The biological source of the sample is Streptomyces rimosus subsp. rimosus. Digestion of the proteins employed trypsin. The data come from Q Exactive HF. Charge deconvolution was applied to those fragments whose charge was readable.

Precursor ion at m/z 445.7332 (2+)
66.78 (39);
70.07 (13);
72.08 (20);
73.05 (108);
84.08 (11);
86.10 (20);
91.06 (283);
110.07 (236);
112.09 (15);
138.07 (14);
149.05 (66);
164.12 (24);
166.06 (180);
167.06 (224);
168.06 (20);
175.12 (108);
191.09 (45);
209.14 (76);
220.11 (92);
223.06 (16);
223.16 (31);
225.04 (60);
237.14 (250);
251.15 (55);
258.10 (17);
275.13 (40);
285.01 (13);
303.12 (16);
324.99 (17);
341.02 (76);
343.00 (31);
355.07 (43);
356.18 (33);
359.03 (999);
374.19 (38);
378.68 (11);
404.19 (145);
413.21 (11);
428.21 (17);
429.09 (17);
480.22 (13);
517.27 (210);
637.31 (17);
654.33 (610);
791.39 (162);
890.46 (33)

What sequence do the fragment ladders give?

The neutral mass of the precursor (m/z 445.7332, 2+) is 889.452 Da.

The y series is read from the C-terminus and starts from water plus a proton (19.018):
y1 175.12: +156.10 = R
y? 404.19: +229.07 = a gap that fits D + N (order open)
y? 517.27: +113.08 = L/I
y? 654.33: +137.06 = H
y? 791.39: +137.06 = H
How far from the last y ion to MH+? 99.07 = V

b series, N-terminal end first, starting from the mass of a proton (1.007):
b2 237.14: +236.13 = a gap that fits H + V (order open)
b3 374.19: +137.05 = H

Putting the steps together: VHHL(229.07 Da)R. This is not a full sequence. Any L could be I.

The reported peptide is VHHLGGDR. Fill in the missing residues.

229.07 = GGD (calculated 229.070)
Peptide mass: 889.452 Da (calculated).

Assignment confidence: near certain
Ions assigned: [(175.12, "y1"), (404.19, "y4"), (517.27, "y5"), (654.33, "y6"), (791.39, "y7"), (237.14, "b2"), (374.19, "b3"), (637.31, "y6-NH3"), (356.18, "b3-H2O"), (209.14, "a2"), (890.46, "precursor"), (223.16, "internal HL-CO"), (251.15, "internal HL"), (275.13, "internal HH"), (72.08, "immonium V"), (86.10, "immonium L/I"), (110.07, "immonium H"), (112.09, "immonium R-NH3")]